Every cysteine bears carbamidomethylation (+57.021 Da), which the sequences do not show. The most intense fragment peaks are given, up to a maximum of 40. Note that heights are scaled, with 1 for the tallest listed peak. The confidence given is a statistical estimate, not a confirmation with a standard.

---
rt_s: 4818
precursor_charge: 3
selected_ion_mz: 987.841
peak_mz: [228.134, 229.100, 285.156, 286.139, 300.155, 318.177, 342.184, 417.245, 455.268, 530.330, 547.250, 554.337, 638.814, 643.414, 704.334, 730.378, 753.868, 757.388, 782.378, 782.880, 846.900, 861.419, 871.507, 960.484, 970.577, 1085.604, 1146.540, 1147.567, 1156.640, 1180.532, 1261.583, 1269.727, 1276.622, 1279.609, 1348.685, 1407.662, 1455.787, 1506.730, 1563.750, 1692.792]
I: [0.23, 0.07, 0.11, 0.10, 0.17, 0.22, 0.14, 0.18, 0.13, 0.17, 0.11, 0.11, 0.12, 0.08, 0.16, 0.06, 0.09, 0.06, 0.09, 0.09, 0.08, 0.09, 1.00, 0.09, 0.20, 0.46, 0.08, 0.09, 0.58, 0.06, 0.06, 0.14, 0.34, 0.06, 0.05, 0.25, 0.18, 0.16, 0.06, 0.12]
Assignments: y3 +GNK 318.177; y4 +V 417.245; y5 +L 530.330; y6 +I 643.414; y8 +PM 871.507; y9 +V 970.577; y10 +D 1085.604; y11 +A 1156.640; y12 +I 1269.727; y14 +GE 1455.787; b2 +NL 228.134; b3 +G 285.156; b5 +FD 547.250; b7 +PL 757.388; b11 1276.622; b11^2 638.814; b12 +M 1407.662; b12^2 704.334; b13 +V 1506.730; b13^2 753.868; b14 +G 1563.750; b14^2 782.378; b15 +E 1692.792; b15^2 846.900; int(PM) 229.100; int(VGE) 286.139; int(GEI) 300.155; int(PMI) 342.184; int(PMIL) 455.268; int(PMILV) 554.337; int(PLKDFE) 730.378; b14^2 iso1 782.880
Likeliest peptide: NLGFDPLKDFEMVGEIADVPMILVGNK, probability 0.99
PTMs: none; Chemical formula: C134H213N31O40S2; Calculated mass: 2960.5028 Da; Intensity explained: 91%; Cleavages seen: 17 of 26; Taxon: Cupriavidus necator; Measured neutral mass: 2960.501 Da

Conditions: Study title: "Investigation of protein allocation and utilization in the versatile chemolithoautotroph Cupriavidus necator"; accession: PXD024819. The sample under study is from Cupriavidus necator H16. Sample details: strain: H16 (DSM 428); genome: GCA_000009285.2; material: whole cells; setting: chemostat steady state; medium: minimal medium, ammonium limitation (fructose carbon source); dilution rate: 0.20 per hour. Digestion of the proteins employed trypsin. Fragmentation was carried out by HCD, with Q Exactive HF as the instrument.